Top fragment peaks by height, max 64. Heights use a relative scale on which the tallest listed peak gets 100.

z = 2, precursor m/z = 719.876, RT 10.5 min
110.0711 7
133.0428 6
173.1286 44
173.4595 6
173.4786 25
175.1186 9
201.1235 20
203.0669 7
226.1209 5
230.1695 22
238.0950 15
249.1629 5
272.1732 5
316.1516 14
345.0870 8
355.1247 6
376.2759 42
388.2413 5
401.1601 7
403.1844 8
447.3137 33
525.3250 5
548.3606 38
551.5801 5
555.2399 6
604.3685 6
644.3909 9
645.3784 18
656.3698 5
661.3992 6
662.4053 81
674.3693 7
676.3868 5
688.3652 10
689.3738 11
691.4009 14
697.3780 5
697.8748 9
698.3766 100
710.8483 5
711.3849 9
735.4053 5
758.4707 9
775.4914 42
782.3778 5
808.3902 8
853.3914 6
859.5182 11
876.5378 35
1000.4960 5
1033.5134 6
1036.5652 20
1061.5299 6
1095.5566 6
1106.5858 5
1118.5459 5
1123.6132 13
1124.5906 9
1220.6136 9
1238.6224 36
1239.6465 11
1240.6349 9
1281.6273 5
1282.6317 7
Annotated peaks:
  376.28 y1 +K[TMT6plex]
  447.31 y2 +A
  548.36 y3 +T
  662.41 y4 +N
  775.49 y5 +L
  876.54 y6 +T
  1036.57 y7 +C[Carbamidomethyl]
  1123.61 y8 +S
  1238.62 y9 +D
  201.12 b2 +TV
  316.15 b3 +D
  403.18 b4 +S
  644.39 y4-H2O
  645.38 y4-NH3
  758.47 y5-NH3
  859.52 y6-NH3
  1106.59 y8-NH3
  1220.61 y9-H2O
  173.13 a2
  203.07 internal DS
  133.04 imm. C(cam)
  230.17 intact tag
Sequence: TVDSC[Carbamidomethyl]TLNTAK[TMT6plex]
Conf.: 99%
Could also be: nothing close
Bond coverage: 9 of 10 | Measured neutral mass: 1437.737 Da | Order not fixed by the main ion series: T1-V2

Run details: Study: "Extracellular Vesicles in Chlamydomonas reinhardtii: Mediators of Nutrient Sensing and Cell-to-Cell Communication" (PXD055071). The sample was obtained from Chlamydomonas reinhardtii. Conditions of this sample: material: extracellular vesicles from culture medium. Digestion protease: trypsin. Instrument: Orbitrap Fusion (fragmentation by HCD).